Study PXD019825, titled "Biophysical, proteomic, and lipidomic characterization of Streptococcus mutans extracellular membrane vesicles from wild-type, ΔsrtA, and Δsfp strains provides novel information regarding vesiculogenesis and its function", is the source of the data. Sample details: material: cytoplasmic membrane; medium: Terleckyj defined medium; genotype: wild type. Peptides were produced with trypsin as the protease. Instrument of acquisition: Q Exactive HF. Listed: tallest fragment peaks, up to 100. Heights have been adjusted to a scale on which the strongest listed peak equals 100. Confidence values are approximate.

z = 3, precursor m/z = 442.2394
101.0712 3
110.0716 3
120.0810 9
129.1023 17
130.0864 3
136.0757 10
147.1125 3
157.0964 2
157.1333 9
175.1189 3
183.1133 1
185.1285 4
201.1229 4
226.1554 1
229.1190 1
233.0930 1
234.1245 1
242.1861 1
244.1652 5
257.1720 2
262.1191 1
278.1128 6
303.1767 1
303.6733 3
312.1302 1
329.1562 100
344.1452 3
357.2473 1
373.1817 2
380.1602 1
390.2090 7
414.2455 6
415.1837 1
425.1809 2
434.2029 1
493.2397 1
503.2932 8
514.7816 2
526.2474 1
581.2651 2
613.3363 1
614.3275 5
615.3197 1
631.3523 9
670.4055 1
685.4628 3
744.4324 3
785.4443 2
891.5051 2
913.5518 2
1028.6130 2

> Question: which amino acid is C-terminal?
That is arginine (R).

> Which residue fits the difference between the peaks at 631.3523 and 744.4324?
Gap: 113.0801 | Match: leucine or isoleucine (L/I) | Residue mass: 113.0841

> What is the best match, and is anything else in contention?
#1 GVYNFLQLSQR: 99%

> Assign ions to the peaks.
a2 at 129.1023 | imm. Y at 136.0757 | y5 at 631.3523 | imm. F at 120.0810 | y4 at 503.2932 | y3 at 390.2090 | y5-17 at 614.3275 | y1 at 175.1189 | y6 at 744.4324 | imm. Q at 101.0712 | b2 at 157.0964 | y7 at 891.5051 | YNF internal at 425.1809 | y3-17 at 373.1817 | b5 at 581.2651 | y5-18 at 613.3363 | b4 at 434.2029 | y2 at 303.1767

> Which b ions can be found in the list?
b2, b4 and b5.

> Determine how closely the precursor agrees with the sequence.
The calculated m/z is 442.2385, so the error is +2.1 ppm.

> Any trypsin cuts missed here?
No missed cleavages.